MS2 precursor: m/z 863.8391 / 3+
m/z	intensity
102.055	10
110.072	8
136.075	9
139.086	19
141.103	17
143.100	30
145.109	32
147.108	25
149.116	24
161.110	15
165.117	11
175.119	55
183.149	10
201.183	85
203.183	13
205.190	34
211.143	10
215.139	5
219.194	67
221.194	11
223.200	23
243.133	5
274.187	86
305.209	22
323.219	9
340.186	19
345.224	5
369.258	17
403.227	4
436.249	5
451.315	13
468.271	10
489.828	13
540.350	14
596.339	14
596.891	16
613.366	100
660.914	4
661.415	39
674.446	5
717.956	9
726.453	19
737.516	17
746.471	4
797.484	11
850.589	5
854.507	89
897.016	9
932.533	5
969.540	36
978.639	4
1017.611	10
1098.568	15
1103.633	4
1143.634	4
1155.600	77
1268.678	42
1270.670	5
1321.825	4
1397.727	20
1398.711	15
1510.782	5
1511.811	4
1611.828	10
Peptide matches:
- (+304.21)-K(+304.21)LQTLELGEDGAIPLEVR [0.99]
Modifications: an iTRAQ 8-plex tag on the N-terminus and an iTRAQ 8-plex tag on K1
Theoretical neutral mass: 2588.4999 Da
Backbone bonds with an ion: 16 of 17
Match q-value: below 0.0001
Precursor neutral mass: 2588.495 Da
Peaks accounted for:
102.055	10	imm. E
110.072	8	n/a
136.075	9	n/a
139.086	19	n/a
141.103	17	n/a
143.100	30	n/a
145.109	32	n/a
147.108	25	n/a
149.116	24	n/a
161.110	15	n/a
165.117	11	n/a
175.119	55	y1
183.149	10	internal IP-CO
201.183	85	n/a
203.183	13	n/a
205.190	34	n/a
211.143	10	internal IP
215.139	5	internal TL
219.194	67	n/a
221.194	11	n/a
223.200	23	n/a
243.133	5	internal LE
274.187	86	y2
305.209	22	intact tag
323.219	9	n/a
340.186	19	internal PLE
345.224	5	n/a
369.258	17	b1++
403.227	4	y3
436.249	5	n/a
451.315	13	n/a
468.271	10	n/a
489.828	13	b3++
540.350	14	b4++
596.339	14	y5-NH3
596.891	16	b5++
613.366	100	y5
660.914	4	n/a
661.415	39	b6++
674.446	5	n/a
717.956	9	b7++
726.453	19	y6
737.516	17	b1
746.471	4	b8++
797.484	11	y7
850.589	5	b2
854.507	89	y8
897.016	9	b11++
932.533	5	b12++
969.540	36	y9
978.639	4	b3
1017.611	10	n/a
1098.568	15	y10
1103.633	4	n/a
1143.634	4	n/a
1155.600	77	y11
1268.678	42	y12
1270.670	5	n/a
1321.825	4	b6
1397.727	20	y13
1398.711	15	n/a
1510.782	5	y14
1511.811	4	n/a
1611.828	10	y15

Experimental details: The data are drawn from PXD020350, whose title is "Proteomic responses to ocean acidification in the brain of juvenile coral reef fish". Biological source: Acanthochromis polyacanthus. Recorded for this sample: material: whole brain; time: juvenile, 5 weeks old; extract: protein, tryptic peptides, SCX fractionated; mixed channels: control and elevated CO2 (short-term, long-term, inter-generational) for sensitive and tolerant parental phenotypes. The digest was prepared with trypsin. These spectra were measured on Q Exactive HF.